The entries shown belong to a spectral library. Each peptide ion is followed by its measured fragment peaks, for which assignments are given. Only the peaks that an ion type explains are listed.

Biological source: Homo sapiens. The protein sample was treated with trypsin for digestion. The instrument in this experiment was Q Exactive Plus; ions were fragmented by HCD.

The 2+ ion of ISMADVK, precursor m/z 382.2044
104.053  3 imm(M), 129.102  20 y1-H2O, 130.086  9 y1-NH3,
147.113  24 y1, 173.128  22 a2, 191.085  14 internal-SM-CO,
201.124  9 b2, 219.079  24 internal-SM, 228.172  6 y2-H2O,
246.181  54 y2, 290.116  8 internal-SMA, 318.111  21 internal-MAD,
361.208  10 y3, 405.143  32 internal-SMAD, 432.243  22 y4,
563.290  21 y5, 632.312  4 y6-H2O, 650.318  100 y6
Posterior probability: 99%

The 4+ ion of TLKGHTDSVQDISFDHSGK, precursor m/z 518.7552
120.080  14 imm(F), 129.102  25 y1-H2O, 147.112  8 y1,
187.144  59 a2, 215.139  11 b2, 291.166  15 y3,
377.198  11 b7(2+), 389.178  16 y7(2+), 411.709  7 b8-H2O(2+),
420.715  13 b8(2+), 428.223  22 y4, 445.722  13 y8(2+),
456.249  19 internal-VQDI, 461.242  22 b9-H2O(2+), 470.249  26 b9(2+),
487.192  7 internal-SFDH, 514.254  8 precursor-H2O(4+), 534.277  21 b10(2+),
537.312  9 b5, 543.249  27 y5, 558.756  8 y10-NH3(2+),
582.784  25 b11-H2O(2+), 591.791  78 b11(2+), 672.310  7 y6-H2O,
690.320  36 y6, 759.347  14 y7-H2O, 777.354  100 y7,
939.491  12 b9, 1005.463  10 y9
Posterior probability: 99%